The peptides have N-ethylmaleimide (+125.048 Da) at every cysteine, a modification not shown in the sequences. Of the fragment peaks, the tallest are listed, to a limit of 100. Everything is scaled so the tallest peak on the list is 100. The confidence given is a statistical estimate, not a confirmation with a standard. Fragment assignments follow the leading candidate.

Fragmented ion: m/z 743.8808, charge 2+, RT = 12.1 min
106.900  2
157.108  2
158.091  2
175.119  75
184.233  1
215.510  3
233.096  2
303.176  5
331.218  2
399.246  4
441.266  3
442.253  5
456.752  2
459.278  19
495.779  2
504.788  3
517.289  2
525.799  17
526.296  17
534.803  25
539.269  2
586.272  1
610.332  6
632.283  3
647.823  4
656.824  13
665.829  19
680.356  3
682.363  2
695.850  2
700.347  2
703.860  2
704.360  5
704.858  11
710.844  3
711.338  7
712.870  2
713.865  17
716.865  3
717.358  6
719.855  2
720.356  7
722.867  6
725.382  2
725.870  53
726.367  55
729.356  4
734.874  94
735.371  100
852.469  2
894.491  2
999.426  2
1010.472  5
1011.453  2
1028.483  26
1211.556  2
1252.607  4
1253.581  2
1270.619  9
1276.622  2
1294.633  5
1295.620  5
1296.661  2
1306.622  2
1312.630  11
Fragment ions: y1 = 175.119 | y2 = 331.218 | y3 = 459.278 | y9^2 = 534.803 | b2 = 233.096 | b6 = 632.283 | b10 = 1028.483 | b12 = 1312.630 | b12^2 = 656.824 | y1-H2O = 157.108 | y1-NH3 = 158.091 | y3-H2O = 441.266 | y3-NH3 = 442.253 | y9-H2O^2 = 525.799 | y9-NH3^2 = 526.296 | b10-H2O = 1010.472 | b10-NH3 = 1011.453 | b12-H2O = 1294.633 | b12-NH3 = 1295.620 | b12-H2O^2 = 647.823 | prec-H2O^2 = 734.874 | prec-NH3^2 = 735.371
Candidates:
#1 MTADGRLPADQRR [90%]
#2 MTADRGLPADQRR [5%]
Modified residues: none
Formula: C59H103N23O20S
Calculated monoisotopic mass: 1485.7470 Da
Error: +0.0 ppm
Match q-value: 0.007
From protein: Mitochondrial 2-oxoglutarate/malate carrier protein (Slc25a11, P97700)
Residues: 147-159
Observed mass: 1485.747 Da
Residues the ladder does not order: M1-T2, A3-D4, G5-R6, L7-D10

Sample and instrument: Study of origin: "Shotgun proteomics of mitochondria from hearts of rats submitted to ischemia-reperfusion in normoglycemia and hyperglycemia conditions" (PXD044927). Material from Rattus norvegicus was analysed. Recorded for this sample: material: cardiac mitochondria; treatment: ex vivo ischemia-reperfusion; medium: hyperglycemic Krebs-Henseleit buffer. The enzyme used for digestion was trypsin. Instrument used: Q Exactive HF.